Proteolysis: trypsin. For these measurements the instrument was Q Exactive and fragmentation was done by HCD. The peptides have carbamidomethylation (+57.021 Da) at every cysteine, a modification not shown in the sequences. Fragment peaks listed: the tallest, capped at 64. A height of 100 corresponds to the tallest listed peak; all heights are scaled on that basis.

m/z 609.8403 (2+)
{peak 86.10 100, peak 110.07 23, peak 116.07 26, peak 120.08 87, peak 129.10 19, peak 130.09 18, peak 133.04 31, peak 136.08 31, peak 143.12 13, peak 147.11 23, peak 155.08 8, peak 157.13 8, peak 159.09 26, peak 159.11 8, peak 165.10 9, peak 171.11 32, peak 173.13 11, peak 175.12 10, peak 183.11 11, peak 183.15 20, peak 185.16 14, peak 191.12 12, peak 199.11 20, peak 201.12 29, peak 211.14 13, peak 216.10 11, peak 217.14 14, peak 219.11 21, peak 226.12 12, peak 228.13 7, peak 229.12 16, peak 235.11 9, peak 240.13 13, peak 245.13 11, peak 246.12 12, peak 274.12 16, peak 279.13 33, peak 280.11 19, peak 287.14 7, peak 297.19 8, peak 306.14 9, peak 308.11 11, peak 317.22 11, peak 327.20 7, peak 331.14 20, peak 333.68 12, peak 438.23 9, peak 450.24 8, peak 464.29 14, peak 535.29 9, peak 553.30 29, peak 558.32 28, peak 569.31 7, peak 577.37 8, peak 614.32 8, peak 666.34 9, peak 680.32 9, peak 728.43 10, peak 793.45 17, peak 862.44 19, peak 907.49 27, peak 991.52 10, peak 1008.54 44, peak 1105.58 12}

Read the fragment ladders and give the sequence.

The precursor is at m/z 609.8403, its charge is 2+, and its neutral mass is 1217.666 Da.

y ladder, starting at 19.018 for water plus a proton, read from the C-terminus:
y1 147.11: +128.09 = K
y3 317.22: +170.11 = a gap, perhaps A + V, or G + L/I
y4 464.29: +147.07 = F
y5 577.37: +113.08 = L/I
y7 793.45: +216.08 = a gap, perhaps D + T, or E + S
y8 907.49: +114.04 = N
y9 1008.54: +101.05 = T
y10 1105.58: +97.04 = P
Taking the last y ion from MH+ leaves 113.09 = L/I

So far the sequence reads LPTN[216.08]LF[170.11]K, with masses in place of the unread parts. L is written for L/I.

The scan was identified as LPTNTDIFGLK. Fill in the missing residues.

216.08: TD, 216.075 by calculation
170.11: GL, 170.106 by calculation
Calculated mass 1217.666 Da; observed 1217.666 Da.

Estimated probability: 0.99
Peak identities: 86.10 -> imm(L/I), 120.08 -> imm(F), 129.10 -> y1-H2O, 130.09 -> y1-NH3, 147.11 -> y1, 183.15 -> a2, 211.14 -> b2, 317.22 -> y3, 464.29 -> y4, 553.30 -> y10++, 577.37 -> y5, 793.45 -> y7, 907.49 -> y8, 1008.54 -> y9, 1105.58 -> y10